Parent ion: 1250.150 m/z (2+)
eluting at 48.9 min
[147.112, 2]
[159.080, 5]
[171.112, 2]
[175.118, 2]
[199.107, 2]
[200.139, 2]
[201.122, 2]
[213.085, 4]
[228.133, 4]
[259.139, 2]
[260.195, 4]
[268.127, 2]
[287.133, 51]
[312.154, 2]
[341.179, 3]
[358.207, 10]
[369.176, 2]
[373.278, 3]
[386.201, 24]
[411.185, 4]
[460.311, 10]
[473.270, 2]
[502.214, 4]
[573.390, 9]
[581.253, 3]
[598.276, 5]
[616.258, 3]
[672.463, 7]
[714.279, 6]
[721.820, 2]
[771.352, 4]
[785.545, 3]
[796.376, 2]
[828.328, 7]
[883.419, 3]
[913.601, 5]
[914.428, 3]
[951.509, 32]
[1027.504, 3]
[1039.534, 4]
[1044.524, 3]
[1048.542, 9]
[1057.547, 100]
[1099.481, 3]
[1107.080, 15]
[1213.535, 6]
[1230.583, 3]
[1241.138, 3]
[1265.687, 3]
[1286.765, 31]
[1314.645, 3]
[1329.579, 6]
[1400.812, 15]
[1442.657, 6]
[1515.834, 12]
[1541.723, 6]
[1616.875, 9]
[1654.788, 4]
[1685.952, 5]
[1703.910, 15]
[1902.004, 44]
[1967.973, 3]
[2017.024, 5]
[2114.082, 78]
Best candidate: TGQVPDPTSTDNPEFQIVLSIIK
How sure: 99%
Elemental formula: C111H179N27O38; Share of listed intensity explained: 86%; Backbone bonds with an ion: 17 of 22; Observed mass: 2498.285 Da; Residues whose order the peaks leave open: T1-Q3, P7-T8, P13-F15
Peak annotations:
1057.55 y19++
2114.08 y19
287.13 b3
1902.00 y17
951.51 y17++
1286.77 y11
386.20 b4
1703.91 y15
1107.08 y20++
1400.81 y12
1515.83 y13
460.31 y4
358.21 a4
1616.88 y14
573.39 y5
1048.54 y19-H2O++
672.46 y6
1213.54 b12
2017.02 y18
598.28 b6
913.60 y8
502.21 PTSTD internal
260.20 y2
411.19 PDPT internal
213.09 PD internal
228.13 QV internal
785.55 y7
1099.48 b11
1241.14 p-H2O++
581.25 b6-NH3
373.28 y3
883.42 b9
796.38 b8
312.15 VPD internal
201.12 LS internal
147.11 y1
369.18 b4-NH3
259.14 a3
200.14 QV-CO internal
199.11 PT internal
171.11 PT-CO internal

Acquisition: Sample origin: Arabidopsis thaliana. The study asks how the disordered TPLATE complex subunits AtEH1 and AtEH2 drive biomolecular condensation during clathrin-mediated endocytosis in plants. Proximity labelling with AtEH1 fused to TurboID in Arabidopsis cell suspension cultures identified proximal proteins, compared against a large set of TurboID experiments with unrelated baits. Sample conditions: strain: PSB-D; material: cell suspension culture. Cleaved with trypsin. The peptides were measured on Q Exactive.